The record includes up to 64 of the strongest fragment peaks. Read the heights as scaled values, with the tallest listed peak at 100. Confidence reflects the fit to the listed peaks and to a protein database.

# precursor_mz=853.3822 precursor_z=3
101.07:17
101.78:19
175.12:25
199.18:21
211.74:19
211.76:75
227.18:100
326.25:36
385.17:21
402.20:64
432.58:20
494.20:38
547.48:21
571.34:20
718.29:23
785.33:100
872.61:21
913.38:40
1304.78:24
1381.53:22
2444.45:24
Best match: ILVMNEDGTMNENALQYQGM(+15.99)DR
Assignment confidence: probable
Close rivals: none
Modifications: oxidation on M20 | Formula: C104H168N30O39S3 | Calculated mass: 2557.1247 Da | Intensity explained: 53% | Backbone bonds with an ion: 7 of 21 | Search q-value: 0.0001 | Protein's organism: Bacillus subtilis | Measured neutral mass: 2557.125 Da
Fragment annotation: 175.12 y1; 494.20 y4; 785.33 y6; 913.38 y7; 227.18 b2; 326.25 b3; 571.34 b5; 199.18 a2; 101.07 immonium Q

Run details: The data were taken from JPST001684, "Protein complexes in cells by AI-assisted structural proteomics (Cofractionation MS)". Material from Bacillus subtilis subsp. subtilis str. 168 was analysed. Sample details: strain: 168. Peptides were generated by digestion with trypsin. Data acquired on Q Exactive.